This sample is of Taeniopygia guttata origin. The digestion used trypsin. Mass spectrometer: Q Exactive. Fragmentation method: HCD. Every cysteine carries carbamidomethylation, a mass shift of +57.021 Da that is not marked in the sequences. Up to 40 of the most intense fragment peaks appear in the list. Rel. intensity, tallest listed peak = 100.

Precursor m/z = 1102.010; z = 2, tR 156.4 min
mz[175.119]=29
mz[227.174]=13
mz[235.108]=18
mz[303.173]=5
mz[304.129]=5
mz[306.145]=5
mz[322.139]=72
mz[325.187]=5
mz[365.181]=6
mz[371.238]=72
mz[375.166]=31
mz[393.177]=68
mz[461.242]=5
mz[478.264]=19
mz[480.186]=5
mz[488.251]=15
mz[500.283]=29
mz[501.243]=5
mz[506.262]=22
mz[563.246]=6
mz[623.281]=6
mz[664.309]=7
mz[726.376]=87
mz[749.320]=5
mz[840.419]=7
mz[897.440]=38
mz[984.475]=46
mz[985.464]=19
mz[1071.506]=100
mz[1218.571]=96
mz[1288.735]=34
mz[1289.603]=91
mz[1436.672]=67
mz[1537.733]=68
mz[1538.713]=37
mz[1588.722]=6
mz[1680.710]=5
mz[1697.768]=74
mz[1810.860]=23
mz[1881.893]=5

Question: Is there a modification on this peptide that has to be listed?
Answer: No modifications to list.

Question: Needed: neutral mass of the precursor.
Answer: The m/z less the proton mass (1.00728), all multiplied by 2, is 2202.005 Da.

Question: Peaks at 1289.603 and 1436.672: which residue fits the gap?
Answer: Observed 147.069, residue mass 147.068, matched to phenylalanine (F).

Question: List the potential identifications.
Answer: SAYALCTFAFSSGNPEEPVR (prob. 99%)

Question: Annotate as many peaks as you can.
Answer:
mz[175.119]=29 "y1"
mz[227.174]=13 "n/a"
mz[235.108]=18 "int AY"
mz[303.173]=5 "n/a"
mz[304.129]=5 "b3-H2O"
mz[306.145]=5 "int AYA"
mz[322.139]=72 "b3"
mz[325.187]=5 "n/a"
mz[365.181]=6 "a4"
mz[371.238]=72 "y3"
mz[375.166]=31 "b4-H2O"
mz[393.177]=68 "b4"
mz[461.242]=5 "n/a"
mz[478.264]=19 "a5"
mz[480.186]=5 "n/a"
mz[488.251]=15 "b5-H2O"
mz[500.283]=29 "y4"
mz[501.243]=5 "n/a"
mz[506.262]=22 "b5"
mz[563.246]=6 "n/a"
mz[623.281]=6 "n/a"
mz[664.309]=7 "n/a"
mz[726.376]=87 "y6"
mz[749.320]=5 "b7-H2O"
mz[840.419]=7 "y7"
mz[897.440]=38 "y8"
mz[984.475]=46 "y9"
mz[985.464]=19 "n/a"
mz[1071.506]=100 "y10"
mz[1218.571]=96 "y11"
mz[1288.735]=34 "n/a"
mz[1289.603]=91 "y12"
mz[1436.672]=67 "y13"
mz[1537.733]=68 "y14"
mz[1538.713]=37 "n/a"
mz[1588.722]=6 "n/a"
mz[1680.710]=5 "y15-NH3"
mz[1697.768]=74 "y15"
mz[1810.860]=23 "y16"
mz[1881.893]=5 "y17"

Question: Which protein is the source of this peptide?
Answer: Inosine triphosphate pyrophosphatase (ITPA, B5FZM9), residues 110 to 129.

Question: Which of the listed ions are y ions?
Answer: y1, y3, y4, y6, y7, y8, y9, y10, y11, y12, y13, y14, y15, y16 and y17.